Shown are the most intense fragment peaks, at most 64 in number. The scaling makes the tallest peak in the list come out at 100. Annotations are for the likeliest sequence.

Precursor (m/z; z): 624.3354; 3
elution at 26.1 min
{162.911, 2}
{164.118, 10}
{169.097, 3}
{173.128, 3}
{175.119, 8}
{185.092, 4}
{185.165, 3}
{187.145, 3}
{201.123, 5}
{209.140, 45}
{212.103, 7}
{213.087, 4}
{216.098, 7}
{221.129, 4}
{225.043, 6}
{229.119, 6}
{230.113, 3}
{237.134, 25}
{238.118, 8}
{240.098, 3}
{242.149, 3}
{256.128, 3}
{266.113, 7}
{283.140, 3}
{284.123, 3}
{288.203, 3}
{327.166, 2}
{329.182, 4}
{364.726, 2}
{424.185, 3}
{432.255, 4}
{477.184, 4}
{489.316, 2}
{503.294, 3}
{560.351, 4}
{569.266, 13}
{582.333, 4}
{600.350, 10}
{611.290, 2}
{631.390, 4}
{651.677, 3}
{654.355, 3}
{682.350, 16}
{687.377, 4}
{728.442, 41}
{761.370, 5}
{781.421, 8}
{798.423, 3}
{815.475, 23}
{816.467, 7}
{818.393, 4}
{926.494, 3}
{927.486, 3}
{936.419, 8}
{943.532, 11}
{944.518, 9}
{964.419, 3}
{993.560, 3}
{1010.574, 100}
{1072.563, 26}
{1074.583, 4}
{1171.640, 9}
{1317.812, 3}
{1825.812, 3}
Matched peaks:
mz,ion
212.10,b2-H2O
213.09,b2-NH3
216.10,int. SAG
230.11,b2
238.12,int. SPA-H2O
242.15,int. AGL
256.13,int. SPA
283.14,b3-H2O
284.12,b3-NH3
327.17,int. SPAA
329.18,int. SAGL
364.73,y7++
489.32,y4
560.35,y5
569.27,b7-H2O
582.33,int. PAAVSR
631.39,y6
682.35,b8-H2O
728.44,y7
781.42,b9-H2O
815.48,y8
926.49,y9-NH3
943.53,y9
1072.56,y10
1171.64,y11
Leading candidate: QTAASAGLVEQSPAAVSRK
Estimated confidence: 99%
Also possible: none found
Chemical formula: C78H135N25O28
Intensity explained: 39%
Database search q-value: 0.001
Neutral mass: 1869.984 Da
Order not shown by the fragments: Q1-T2, A3-L8, V16-K19

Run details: Tissue lysis, acetone precipitation, reduction and alkylation, trypsin digestion, ZipTip C18 cleanup; nano-LC on a 50 cm PepMap C18 column with a Q Exactive, data-dependent top-10 HCD, label-free quantification. Conditions of this sample: organism: Carassius carassius. Digestion was done with trypsin. MS instrument: Q Exactive.